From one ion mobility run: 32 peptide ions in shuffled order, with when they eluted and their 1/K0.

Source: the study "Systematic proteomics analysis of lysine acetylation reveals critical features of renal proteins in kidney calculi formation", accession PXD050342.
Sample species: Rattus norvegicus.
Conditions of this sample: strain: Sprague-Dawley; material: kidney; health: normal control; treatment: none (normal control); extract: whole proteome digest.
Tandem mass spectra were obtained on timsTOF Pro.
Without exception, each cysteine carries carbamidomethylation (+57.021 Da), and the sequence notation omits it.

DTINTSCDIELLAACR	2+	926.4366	63.5	1.140
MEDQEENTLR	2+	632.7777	12.0	0.922
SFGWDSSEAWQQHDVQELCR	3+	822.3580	58.1	0.956
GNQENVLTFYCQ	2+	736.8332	61.5	1.034
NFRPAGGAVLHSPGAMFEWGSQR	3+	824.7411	57.3	0.992
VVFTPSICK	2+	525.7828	39.2	0.872
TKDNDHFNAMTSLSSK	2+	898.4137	22.0	1.135
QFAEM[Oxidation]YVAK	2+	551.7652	23.3	0.928
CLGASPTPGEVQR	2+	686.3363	19.8	0.966
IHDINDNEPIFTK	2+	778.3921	33.2	1.055
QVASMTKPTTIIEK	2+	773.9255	27.6	1.067
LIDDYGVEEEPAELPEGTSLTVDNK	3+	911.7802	65.0	1.082
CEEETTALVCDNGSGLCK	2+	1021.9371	43.4	1.187
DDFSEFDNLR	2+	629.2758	54.6	0.955
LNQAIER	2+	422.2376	9.6	0.780
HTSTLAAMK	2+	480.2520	9.5	0.880
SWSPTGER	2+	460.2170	15.5	0.818
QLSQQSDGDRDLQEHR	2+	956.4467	8.3	1.162
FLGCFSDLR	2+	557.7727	55.6	0.908
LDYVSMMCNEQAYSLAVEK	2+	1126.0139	71.4	1.249
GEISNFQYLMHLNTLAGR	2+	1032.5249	75.3	1.251
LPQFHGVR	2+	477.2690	23.2	0.853
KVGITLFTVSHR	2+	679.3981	39.5	1.024
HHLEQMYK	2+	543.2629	8.1	0.913
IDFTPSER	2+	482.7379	26.7	0.842
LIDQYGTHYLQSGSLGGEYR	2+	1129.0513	48.3	1.288
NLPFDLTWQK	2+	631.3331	73.4	0.930
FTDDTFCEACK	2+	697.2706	26.9	0.988
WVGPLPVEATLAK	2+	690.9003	70.2	0.996
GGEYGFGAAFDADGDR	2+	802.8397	50.0	1.056
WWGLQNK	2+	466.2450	44.7	0.820
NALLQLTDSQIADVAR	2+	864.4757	70.7	1.130